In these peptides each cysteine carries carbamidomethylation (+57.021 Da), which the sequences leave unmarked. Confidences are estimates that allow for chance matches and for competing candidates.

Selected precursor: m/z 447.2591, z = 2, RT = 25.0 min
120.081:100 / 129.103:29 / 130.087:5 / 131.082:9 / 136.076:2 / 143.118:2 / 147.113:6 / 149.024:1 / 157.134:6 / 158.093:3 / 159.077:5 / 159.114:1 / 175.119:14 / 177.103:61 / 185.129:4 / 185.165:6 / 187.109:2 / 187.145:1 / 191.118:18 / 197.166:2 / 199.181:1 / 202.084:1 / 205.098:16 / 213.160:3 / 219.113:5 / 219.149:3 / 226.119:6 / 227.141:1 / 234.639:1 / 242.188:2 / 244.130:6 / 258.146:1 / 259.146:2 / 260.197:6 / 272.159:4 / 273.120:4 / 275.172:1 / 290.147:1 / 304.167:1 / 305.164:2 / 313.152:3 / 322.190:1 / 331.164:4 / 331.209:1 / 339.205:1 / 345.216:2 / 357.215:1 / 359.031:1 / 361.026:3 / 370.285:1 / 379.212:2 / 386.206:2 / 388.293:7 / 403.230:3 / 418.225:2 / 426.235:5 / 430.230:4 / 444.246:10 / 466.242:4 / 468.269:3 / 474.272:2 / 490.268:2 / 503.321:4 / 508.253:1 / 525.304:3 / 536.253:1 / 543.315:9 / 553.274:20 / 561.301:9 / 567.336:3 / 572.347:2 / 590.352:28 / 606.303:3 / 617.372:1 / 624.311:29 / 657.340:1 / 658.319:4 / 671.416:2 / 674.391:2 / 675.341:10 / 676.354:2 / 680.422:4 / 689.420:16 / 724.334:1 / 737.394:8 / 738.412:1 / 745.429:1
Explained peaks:
| m/z | ion |
|---|---|
| 147.11 | y1 |
| 260.20 | y2 |
| 388.29 | y3 |
| 503.32 | y4 |
| 590.35 | y5 |
| 689.42 | y6 |
| 345.22 | y6^2+ |
| 205.10 | b2 |
| 304.17 | b3 |
| 129.10 | y1-H2O |
| 130.09 | y1-NH3 |
| 242.19 | y2-H2O |
| 370.29 | y3-H2O |
| 572.35 | y5-H2O |
| 671.42 | y6-H2O |
| 177.10 | a2 |
| 159.11 | int VS-CO |
| 187.11 | int VS |
| 244.13 | int DK |
| 313.15 | int SDK-H2O |
| 331.16 | int SDK |
| 357.22 | int DKL |
| 430.23 | int VSDK |
| 444.25 | int SDKL |
| 120.08 | immonium F |
Candidate peptides:
1. GFVSDKLK (near certain, 99%)
Monoisotopic mass: 892.5018 Da
Error: +2.0 ppm
Matched intensity: 55%
Bonds covered: 6 of 7
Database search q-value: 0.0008
Measured neutral mass: 892.504 Da

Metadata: Conditions of this sample: organism: Clostridium kluyveri-dominated enrichment culture; material: cell pellet; medium: mineral medium. The proteins were cleaved with trypsin. Instrument and fragmentation method: Q Exactive, HCD.